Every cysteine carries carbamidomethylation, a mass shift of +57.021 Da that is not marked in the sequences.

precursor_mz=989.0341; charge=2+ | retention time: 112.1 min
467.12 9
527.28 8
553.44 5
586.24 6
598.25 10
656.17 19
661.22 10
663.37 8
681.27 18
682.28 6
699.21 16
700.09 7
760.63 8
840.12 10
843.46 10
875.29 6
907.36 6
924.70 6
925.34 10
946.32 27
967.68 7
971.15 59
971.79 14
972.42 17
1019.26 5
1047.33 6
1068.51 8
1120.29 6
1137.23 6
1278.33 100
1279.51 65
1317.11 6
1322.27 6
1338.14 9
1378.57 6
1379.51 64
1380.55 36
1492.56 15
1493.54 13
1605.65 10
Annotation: 527.28 = y4, 656.17 = y5, 840.12 = y7, 1068.51 = y9, 1278.33 = y11, 1379.51 = y12, 1492.56 = y13, 1605.65 = y14, 924.70 = y16 2+, 598.25 = b5, 699.21 = b6, 1137.23 = b10, 467.12 = b4-H2O, 681.27 = b6-H2O, 682.28 = b6-H2O isotope, 700.09 = b6 isotope, 1279.51 = y11 isotope, 1380.55 = y12 isotope, 1493.54 = y13 isotope
Candidates:
1. EEIILTPIEVAIEDMQK[Label:13C(6)] [99%]
PTMs: a heavy SILAC label on K17 | Explained intensity: 65% | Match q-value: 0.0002 | Organism: Mus musculus

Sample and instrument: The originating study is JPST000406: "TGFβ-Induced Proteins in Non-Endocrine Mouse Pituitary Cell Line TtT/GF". The specimen is from Mus musculus. Sample conditions: strain: TtT/GF; material: cultured cells; silac mix: vehicle (light) and SB431542 TGFβ receptor I inhibitor (heavy); fraction: fraction 1. Digestion of the proteins employed trypsin. The instrument was LTQ Orbitrap. Fragment m/z values are accurate only to about 0.5.